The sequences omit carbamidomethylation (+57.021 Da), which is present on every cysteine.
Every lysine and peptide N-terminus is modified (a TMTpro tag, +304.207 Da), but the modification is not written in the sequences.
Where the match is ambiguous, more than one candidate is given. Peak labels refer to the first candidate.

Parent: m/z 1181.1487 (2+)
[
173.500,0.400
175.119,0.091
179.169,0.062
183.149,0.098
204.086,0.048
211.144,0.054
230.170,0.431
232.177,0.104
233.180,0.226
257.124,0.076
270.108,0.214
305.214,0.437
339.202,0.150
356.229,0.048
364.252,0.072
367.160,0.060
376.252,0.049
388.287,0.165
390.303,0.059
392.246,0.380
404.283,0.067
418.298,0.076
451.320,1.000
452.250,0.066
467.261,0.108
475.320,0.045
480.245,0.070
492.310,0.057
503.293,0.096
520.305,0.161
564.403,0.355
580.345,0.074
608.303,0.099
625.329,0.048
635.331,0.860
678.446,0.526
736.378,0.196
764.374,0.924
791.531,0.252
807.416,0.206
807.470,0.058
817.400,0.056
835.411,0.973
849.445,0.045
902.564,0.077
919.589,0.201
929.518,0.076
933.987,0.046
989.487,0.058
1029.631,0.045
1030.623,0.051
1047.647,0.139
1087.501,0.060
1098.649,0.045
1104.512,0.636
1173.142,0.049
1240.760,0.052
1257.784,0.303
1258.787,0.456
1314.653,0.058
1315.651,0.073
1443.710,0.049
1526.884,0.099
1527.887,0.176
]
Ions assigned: PI-CO internal (183.149); PI internal (211.144); QQ internal (257.124); PGD internal (270.108); intact tag (305.214); PIQ internal (339.202); a(1)+ (364.252); PGDP internal (367.160); b(1)+ (392.246); y(1)+ (451.320); PIQQ internal (467.261); PGDPI internal (480.245); a(2)+ (492.310); b(2)+ (520.305); y(2)+ (564.403); PIQQL internal (580.345); PGDPIQ internal (608.303); b(3)+ (635.331); y(3)+ (678.446); a(4)+ (736.378); b(4)+ (764.374); y(4)+ (791.531); a(5)+ (807.416); b(5)-H2O+ (817.400); b(5)+ (835.411); y(5)-NH3+ (902.564); y(5)+ (919.589); b(7)+ (989.487); y(6)-NH3+ (1030.623); y(6)+ (1047.647); b(8)+ (1104.512); y(8)-NH3+ (1240.760); y(8)+ (1257.784); y(8)+ isotope (1258.787); b(10)+ (1314.653); b(10)+ isotope (1315.651); y(11)+ (1526.884); y(11)+ isotope (1527.887)
Candidate peptides:
#1 SQDEAPGDPIQQLNLK | very high
Modified residues: only the fixed ones | Formula: C90[13C]14H171N23[15N]4O34 | Protein: FERM domain containing kindlin 3 (Fermt3, B2GVB9) | Position in protein: 386-401 | Organism: Rattus norvegicus | Neutral mass: 2360.283 Da

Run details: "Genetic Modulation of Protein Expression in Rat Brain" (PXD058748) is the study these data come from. Taxonomy: Rattus norvegicus. Digestion enzyme: trypsin. Mass spectrometer Orbitrap Fusion, fragmentation HCD.